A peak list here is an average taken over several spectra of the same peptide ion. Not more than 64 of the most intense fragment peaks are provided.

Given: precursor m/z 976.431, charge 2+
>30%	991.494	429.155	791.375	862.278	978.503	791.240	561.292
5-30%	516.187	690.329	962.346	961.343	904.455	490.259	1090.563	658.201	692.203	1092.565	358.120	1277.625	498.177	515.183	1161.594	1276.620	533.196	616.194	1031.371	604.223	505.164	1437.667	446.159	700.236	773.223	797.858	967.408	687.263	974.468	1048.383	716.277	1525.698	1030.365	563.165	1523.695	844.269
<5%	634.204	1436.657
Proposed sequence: [Acetyl]-GEEASC[Carbamidomethyl]DAVSLTEAGTNAK
Confidence: 99%
Modified residues: acetylation on the N-terminus and carbamidomethylation on C6
Chemical formula: C77H126N22O35S
Calculated mass: 1950.8477 Da
Intensity explained: 76%
Peak assignments:
358.120 b3
429.155 b4
446.159 internal C[Carbamidomethyl]DAV
490.259 y5
498.177 b5-H2O
516.187 b5
561.292 y6
658.201 b6-H2O
690.329 y7
773.223 b7-H2O
791.240 b7
791.375 y8
797.858 y16 2+
844.269 b8-H2O
862.278 b8
904.455 y9
961.343 b9
962.346 b9 isotope
967.408 precursor-H2O 2+
974.468 y10-NH3
991.494 y10
1030.365 b10-H2O
1048.383 b10
1090.563 y11
1161.594 y12
1276.620 y13
1277.625 y13 isotope
1436.657 y14
1523.695 y15

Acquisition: The sample is from Zea mays. Peptide fragmentation: CID.